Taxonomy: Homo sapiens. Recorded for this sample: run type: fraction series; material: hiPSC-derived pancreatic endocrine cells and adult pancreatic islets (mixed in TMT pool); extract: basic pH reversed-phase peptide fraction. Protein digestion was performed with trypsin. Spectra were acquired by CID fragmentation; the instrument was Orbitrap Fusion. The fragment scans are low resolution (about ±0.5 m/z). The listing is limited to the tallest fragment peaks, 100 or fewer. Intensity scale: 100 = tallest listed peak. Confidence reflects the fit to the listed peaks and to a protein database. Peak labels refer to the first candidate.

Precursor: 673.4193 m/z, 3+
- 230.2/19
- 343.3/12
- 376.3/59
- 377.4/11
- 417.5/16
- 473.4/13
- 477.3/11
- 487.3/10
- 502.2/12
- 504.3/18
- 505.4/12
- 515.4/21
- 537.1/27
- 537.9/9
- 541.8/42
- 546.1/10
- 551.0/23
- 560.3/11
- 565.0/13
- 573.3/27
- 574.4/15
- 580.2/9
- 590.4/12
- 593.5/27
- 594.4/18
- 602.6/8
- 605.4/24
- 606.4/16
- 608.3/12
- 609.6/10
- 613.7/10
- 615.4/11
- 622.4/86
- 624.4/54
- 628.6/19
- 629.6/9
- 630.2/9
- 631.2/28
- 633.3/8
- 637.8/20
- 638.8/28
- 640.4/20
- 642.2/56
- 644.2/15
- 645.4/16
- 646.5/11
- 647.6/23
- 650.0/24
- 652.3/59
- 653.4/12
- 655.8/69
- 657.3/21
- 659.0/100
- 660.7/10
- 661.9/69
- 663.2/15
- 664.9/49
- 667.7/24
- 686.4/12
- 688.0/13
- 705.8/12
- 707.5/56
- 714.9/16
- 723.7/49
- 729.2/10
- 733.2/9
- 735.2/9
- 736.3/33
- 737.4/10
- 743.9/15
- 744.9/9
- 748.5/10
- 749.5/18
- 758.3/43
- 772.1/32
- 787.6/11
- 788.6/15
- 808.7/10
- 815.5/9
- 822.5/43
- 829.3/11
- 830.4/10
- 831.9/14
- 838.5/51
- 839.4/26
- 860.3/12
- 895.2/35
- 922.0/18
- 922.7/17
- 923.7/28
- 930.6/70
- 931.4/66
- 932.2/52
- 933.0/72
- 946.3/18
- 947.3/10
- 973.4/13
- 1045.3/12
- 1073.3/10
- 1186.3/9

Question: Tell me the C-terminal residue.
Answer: R, that is, arginine.

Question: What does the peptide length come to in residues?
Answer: It has 13 residues.

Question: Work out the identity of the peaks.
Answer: y3 645.4, y6++ 487.3, y7++ 537.1, y8++ 593.5, y9++ 642.2, y10++ 723.7, y12++ 838.5, b1 343.3, b3 573.3, b4 736.3, b11++ 743.9, b12++ 922.7, b5-H2O 815.5, precursor-H2O+++ 667.7, b4 isotope 737.4

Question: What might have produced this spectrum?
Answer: [TMT6plex]-LTEYPLVINTLK[TMT6plex]R
P(correct): 99%

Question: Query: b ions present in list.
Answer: b1, b3, b4, b11 and b12.

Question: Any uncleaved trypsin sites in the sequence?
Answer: 1 missed, following K12.

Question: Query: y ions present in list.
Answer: y3, y6, y7, y8, y9, y10 and y12.